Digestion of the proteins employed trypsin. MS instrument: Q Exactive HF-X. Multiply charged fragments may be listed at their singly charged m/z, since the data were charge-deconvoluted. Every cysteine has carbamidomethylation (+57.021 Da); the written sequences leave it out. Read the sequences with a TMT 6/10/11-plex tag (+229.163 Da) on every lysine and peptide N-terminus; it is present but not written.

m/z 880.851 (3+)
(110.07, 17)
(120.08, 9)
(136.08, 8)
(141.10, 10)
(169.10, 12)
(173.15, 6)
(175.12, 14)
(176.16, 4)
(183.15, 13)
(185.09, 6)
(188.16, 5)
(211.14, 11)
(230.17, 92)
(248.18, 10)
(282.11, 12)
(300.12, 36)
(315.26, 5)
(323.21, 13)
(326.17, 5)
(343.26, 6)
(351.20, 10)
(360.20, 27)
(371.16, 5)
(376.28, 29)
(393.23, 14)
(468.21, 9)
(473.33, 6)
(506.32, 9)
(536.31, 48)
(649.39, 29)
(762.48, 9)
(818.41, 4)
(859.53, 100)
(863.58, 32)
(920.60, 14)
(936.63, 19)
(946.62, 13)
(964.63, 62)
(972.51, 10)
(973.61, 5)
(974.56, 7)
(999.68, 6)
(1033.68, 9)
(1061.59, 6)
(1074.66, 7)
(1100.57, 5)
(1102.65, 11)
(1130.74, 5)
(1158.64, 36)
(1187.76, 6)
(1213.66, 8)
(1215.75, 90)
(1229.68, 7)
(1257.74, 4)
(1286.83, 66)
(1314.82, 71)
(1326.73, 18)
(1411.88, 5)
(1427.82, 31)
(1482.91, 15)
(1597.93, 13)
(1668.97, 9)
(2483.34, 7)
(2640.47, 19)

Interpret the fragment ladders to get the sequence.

The precursor ion at m/z 880.851 carries charge 3+, so its neutral mass is 2639.531 Da.

We read the y series from the C-terminus, starting from water plus a proton (19.018):
y1 376.28: +357.26 = K(+229.16)
y2 536.31: +160.03 = C(+57.02)
y3 649.39: +113.08 = L/I
y4 762.48: +113.09 = L/I
y5 859.53: +97.05 = P
y6 974.56: +115.03 = D
y7 1061.59: +87.03 = S
y8 1158.64: +97.05 = P
y9 1229.68: +71.04 = A
y10 1326.73: +97.05 = P
From the last y ion to the intact peptide (MH+): 1313.81 = a gap, left open

b ladder, starting at 1.007 for a proton, read from the N-terminus:
b1 393.23: +392.22 = Y with the terminal +229.16
b2 506.32: +113.09 = L/I
b3 863.58: +357.26 = K(+229.16)
b4 964.63: +101.05 = T
b? 1215.75: +251.12 = a gap that fits H + N (order open)
b? 1314.82: +99.07 = V
b? 1411.88: +97.06 = P
b? 1482.91: +71.03 = A

Together the steps give YLKT<251.12>VPAPSDPLLCK, with each open stretch written as its mass. Leu and Ile weigh the same, so both are written L.

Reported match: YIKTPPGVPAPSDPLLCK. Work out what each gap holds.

PPG accounts for the 251.12 gap (calc. 251.127).
Calculated mass 2639.533 Da; observed 2639.531 Da.

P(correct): 0.99
Assigned peaks: 136.08: imm(Y) | 141.10: internal PA-CO | 169.10: internal PA | 183.15: internal PL-CO | 185.09: internal PS | 211.14: internal PL | 230.17: intact tag | 282.11: internal PSD-H2O | 300.12: internal PSD | 326.17: internal DPL | 351.20: internal PPGV | 371.16: internal APSD | 376.28: y1 | 393.23: b1 | 468.21: internal PAPSD | 506.32: b2 | 536.31: y2 | 649.39: y3 | 762.48: y4 | 859.53: y5 | 863.58: b3 | 936.63: a4 | 946.62: b4-H2O | 964.63: b4 | 974.56: y6 | 1061.59: y7 | 1158.64: y8 | 1187.76: a7 | 1215.75: b7 | 1229.68: y9 | 1286.83: a8 | 1314.82: b8 | 1326.73: y10 | 1411.88: b9 | 1482.91: b10